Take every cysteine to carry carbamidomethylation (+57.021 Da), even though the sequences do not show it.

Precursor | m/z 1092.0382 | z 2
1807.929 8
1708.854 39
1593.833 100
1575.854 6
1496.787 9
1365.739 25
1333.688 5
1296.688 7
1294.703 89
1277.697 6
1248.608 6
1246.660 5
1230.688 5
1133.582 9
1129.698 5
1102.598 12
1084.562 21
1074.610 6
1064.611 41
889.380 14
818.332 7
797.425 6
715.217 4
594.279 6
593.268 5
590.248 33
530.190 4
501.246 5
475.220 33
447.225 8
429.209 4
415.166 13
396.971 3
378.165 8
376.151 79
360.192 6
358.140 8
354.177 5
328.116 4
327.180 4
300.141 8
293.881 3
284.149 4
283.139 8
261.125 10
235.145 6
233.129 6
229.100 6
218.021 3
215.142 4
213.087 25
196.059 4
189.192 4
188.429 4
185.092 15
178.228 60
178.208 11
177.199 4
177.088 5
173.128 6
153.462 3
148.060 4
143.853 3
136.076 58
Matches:
#1 DPYVDPMAPLPRSGPEISIE: 0.90
Modifications: none | Formula: C97H151N23O32S | Matched intensity: 69% | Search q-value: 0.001 | Observed mass: 2182.062 Da | Residues whose order the peaks leave open: D1-P2, P9-L10, P11-I19
Peak identities: 148.060 [y1], 1084.562 [y10], 1294.703 [y12], 1365.739 [y13], 1496.787 [y14], 1593.833 [y15], 797.425 [y15 2+], 1708.854 [y16], 1807.929 [y17], 213.087 [b2], 376.151 [b3], 475.220 [b4], 590.248 [b5], 818.332 [b7], 889.380 [b8], 358.140 [b3-H2O], 185.092 [a2], 447.225 [a4], 229.100 [int PM], 233.129 [int PY-CO], 261.125 [int PY], 300.141 [int PMA], 360.192 [int PYV], 378.165 [int YVD], 415.166 [int DPMA], 136.076 [immonium Y]

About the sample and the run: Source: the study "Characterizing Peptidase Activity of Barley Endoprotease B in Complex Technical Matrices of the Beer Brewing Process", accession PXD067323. The study covers Hordeum vulgare subsp. vulgare and Komagataella phaffii. Measurement was carried out with no protease digestion. The instrument in this experiment was Orbitrap Fusion Lumos; ions were fragmented by HCD.